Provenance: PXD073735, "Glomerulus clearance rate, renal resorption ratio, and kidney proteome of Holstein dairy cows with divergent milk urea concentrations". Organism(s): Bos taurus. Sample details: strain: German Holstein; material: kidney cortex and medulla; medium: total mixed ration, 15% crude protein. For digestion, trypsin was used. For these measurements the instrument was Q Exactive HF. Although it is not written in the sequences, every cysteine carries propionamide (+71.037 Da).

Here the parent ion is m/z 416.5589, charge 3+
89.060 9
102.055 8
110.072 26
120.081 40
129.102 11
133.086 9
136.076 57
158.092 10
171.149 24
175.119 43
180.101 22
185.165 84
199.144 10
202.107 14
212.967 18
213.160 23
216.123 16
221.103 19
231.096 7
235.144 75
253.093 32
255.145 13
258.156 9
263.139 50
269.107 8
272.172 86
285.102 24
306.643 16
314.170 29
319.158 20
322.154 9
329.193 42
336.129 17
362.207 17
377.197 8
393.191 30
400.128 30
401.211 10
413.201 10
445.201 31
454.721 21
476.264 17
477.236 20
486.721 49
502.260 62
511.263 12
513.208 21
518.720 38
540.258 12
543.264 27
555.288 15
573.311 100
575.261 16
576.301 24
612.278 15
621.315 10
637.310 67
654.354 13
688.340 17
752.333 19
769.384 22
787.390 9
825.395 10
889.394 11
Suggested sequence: VYVVDVATEPR, 0.99
Formula: C56H90N14O18
Error: -0.7 ppm
Explained intensity: 34%
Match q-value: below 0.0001
Source protein: Methanethiol oxidase (SELENBP1, Q2KJ32)
Protein positions: 104-114
Protein's organism: Bos taurus
Stretches of unproven order: V1-Y2, V6-A7
Annotation:
* 272.172 = y2
* 235.144 = a2
* 502.260 = y4
* 136.076 = Y immonium
* 263.139 = b2
* 175.119 = y1
* 314.170 = VVD internal
* 576.301 = b5
* 769.384 = y7-H2O
* 477.236 = YVVD internal
* 362.207 = b3
* 555.288 = y5-H2O
* 255.145 = y2-NH3
* 654.354 = y6-H2O
* 401.211 = y3
* 158.092 = y1-NH3
* 787.390 = y7
* 102.055 = E immonium